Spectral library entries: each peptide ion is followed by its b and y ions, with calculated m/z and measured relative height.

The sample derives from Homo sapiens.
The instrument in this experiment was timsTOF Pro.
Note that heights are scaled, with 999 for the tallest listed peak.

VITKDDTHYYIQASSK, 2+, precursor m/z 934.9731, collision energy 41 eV
314.207 255 b3
321.177 322 y3
392.214 999 y4
520.273 555 y5
557.329 721 b5
633.357 111 y6
672.356 588 b6
796.420 255 y7
910.463 266 b8
959.483 488 y8
1073.526 111 b9
1096.542 477 y9
1197.590 422 y10
1236.589 544 b10
1349.674 644 b11

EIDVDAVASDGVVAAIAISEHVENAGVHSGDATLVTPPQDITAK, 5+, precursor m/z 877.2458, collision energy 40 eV
243.134 489 b2
358.161 446 b3
432.282 510 y4
435.240 999 y8++
485.764 574 y9++
572.256 414 b5
643.293 446 b6
742.362 128 b7
772.420 117 y7
813.399 330 b8
869.473 542 y8
970.520 372 y9
989.516 244 y20++
1146.074 648 b23++
1171.548 489 b12

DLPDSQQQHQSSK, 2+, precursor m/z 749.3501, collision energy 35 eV
229.118 999 b2
234.145 288 y2
321.177 359 y3
449.235 424 y4
528.230 165 b5
586.294 359 y5
656.289 338 b6
714.353 79 y6
784.347 86 b7
842.411 309 y7
912.406 165 b8
970.470 165 y8
1049.465 237 b9
1057.502 201 y9
1172.529 237 y10
1264.555 79 b11
1351.587 395 b12

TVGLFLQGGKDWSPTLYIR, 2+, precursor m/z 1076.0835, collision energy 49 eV
258.145 149 b3
371.229 823 b4
451.266 837 y3
518.297 594 b5
564.350 486 y4
631.381 324 b6
759.440 999 b7
762.451 688 y6
849.483 580 y7
873.483 175 b9
1035.562 310 y8
1116.605 338 b11
1389.716 162 b13
1392.727 149 y12
1520.786 338 y13
1633.870 230 y14

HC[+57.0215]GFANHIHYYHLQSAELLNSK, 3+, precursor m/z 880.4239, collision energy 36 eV
298.097 888 b2
348.188 322 y3
461.272 311 y4
502.187 289 b4
537.738 455 b9++
574.356 422 y5
620.338 810 y11++
687.267 566 b6
700.801 522 b11++
701.870 710 y12++
703.398 477 y6
769.331 400 b12++
825.873 655 b13++
851.931 588 y14++
861.468 411 y8
889.902 244 b14++
908.473 999 y15++
937.410 266 b8
989.526 366 y9
1033.458 699 b17++
1034.024 111 y17++
1074.469 111 b9
1102.610 244 y10
1146.542 699 b19++
1171.587 111 y20++
1251.603 621 y21++

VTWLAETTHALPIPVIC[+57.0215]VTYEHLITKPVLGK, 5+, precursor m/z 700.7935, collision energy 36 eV
204.134 777 y2
317.218 598 y3
387.203 239 b3
416.287 188 y4
500.287 418 b4
513.340 623 y5
520.264 580 b9++
553.358 427 y10++
555.783 538 b10++
571.324 512 b5
612.325 196 b11++
641.434 478 y6
660.851 222 b12++
699.411 384 y12++
700.366 999 b6
717.393 273 b13++
742.482 461 y7
749.935 487 y13++
799.469 393 y14++
855.566 589 y8
879.485 478 y15++
936.027 683 y16++
968.650 367 y9
985.561 333 y17++
1034.087 444 y18++
1090.629 299 y19++
1105.709 376 y10
1110.558 239 b10
1223.642 85 b11
1234.752 179 y11
1433.779 120 b13

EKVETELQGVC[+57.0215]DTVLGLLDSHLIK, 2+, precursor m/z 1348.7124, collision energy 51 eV
357.213 196 b3
486.256 999 b4
587.304 646 b5
597.372 392 y5
712.399 196 y6
825.483 450 y7
829.430 862 b7
957.489 901 b8
1113.579 431 b10
1308.789 470 y12
1588.752 725 b14

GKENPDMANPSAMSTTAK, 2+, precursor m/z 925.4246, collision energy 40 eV
315.166 774 b3
319.198 703 y3
420.245 676 y4
429.209 802 b4
507.277 338 y5
526.262 929 b5
641.289 183 b6
709.355 999 y7
772.329 492 b7
843.367 141 b8
893.440 408 y9
957.409 338 b9
1007.483 619 y10
1078.520 281 y11
1421.640 141 y14

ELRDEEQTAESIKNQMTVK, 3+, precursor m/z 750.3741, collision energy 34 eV
246.181 450 y2
399.235 450 b3
424.737 284 y7++
450.707 313 b7++
478.269 264 y4
481.279 509 y8++
501.230 431 b8++
514.262 460 b4
524.795 852 y9++
536.749 735 b9++
589.316 833 y10++
601.270 588 b10++
606.328 215 y5
624.834 627 y11++
643.305 460 b5
644.786 646 b11++
675.358 490 y12++
720.371 656 y6
739.388 225 y13++
772.347 441 b6
822.397 460 b14++
848.466 999 y7
886.427 225 b15++
900.406 225 b7
925.944 460 y16++
951.947 441 b16++
961.550 362 y8
1001.453 98 b8
1002.471 294 b17++
1048.582 235 y9
1072.491 118 b9
1177.625 696 y10
1201.533 98 b10
1248.662 480 y11
1288.565 392 b11
1401.649 196 b12

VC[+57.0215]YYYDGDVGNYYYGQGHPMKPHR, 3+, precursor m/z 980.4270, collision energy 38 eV
260.106 976 b2
383.213 659 y6++
409.231 325 y3
423.170 984 b3
480.253 340 y8++
544.283 462 y9++
586.233 583 b4
654.325 174 y11++
735.857 348 y12++
749.296 197 b5
765.419 242 y6
817.388 394 y13++
864.323 272 b6
874.410 394 y14++
902.920 469 y15++
921.345 348 b7
952.455 923 y16++
1009.968 212 y17++
1036.372 91 b8
1038.479 999 y18++
1087.931 212 b18++
1095.992 477 y19++
1135.440 333 b9
1177.524 689 y20++
1259.056 333 y21++
1340.587 689 y22++
1420.603 318 y23++
1470.706 538 y12

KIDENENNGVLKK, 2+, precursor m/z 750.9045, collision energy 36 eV
242.186 922 b2
357.213 563 b3
658.425 999 y6
729.341 819 b6
772.468 512 y7
843.384 615 b7
1113.517 640 b10
1144.596 256 y10
1226.601 538 b11
1259.623 589 y11

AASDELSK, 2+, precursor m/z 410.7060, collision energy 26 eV
234.145 93 y2
347.229 243 y3
476.271 246 y4
591.298 218 y5
674.299 39 b7
678.330 999 y6
749.368 39 y7